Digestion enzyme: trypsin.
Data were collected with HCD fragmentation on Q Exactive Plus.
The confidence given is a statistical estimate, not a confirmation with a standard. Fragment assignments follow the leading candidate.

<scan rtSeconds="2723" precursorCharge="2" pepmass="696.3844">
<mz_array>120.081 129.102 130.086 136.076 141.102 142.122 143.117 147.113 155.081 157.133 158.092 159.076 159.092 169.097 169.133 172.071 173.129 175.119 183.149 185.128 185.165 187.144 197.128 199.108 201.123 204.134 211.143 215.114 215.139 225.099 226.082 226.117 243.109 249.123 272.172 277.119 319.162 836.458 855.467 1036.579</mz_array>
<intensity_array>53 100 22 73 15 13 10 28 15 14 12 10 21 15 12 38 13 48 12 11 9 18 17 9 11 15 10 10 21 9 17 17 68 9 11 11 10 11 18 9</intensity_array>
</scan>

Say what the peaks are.
147.113 -> y1 +K, 204.134 -> y2 +G, 319.162 -> y3 +D, 836.458 -> y7, 172.071 -> b2 +NG, 243.109 -> b3 +A, 129.102 -> y1-H2O, 130.086 -> y1-NH3, 225.099 -> b3-H2O, 226.082 -> b3-NH3, 215.114 -> a3, 120.081 -> F immonium

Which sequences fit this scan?
NGAITVFEIKDGK
Confidence: 99%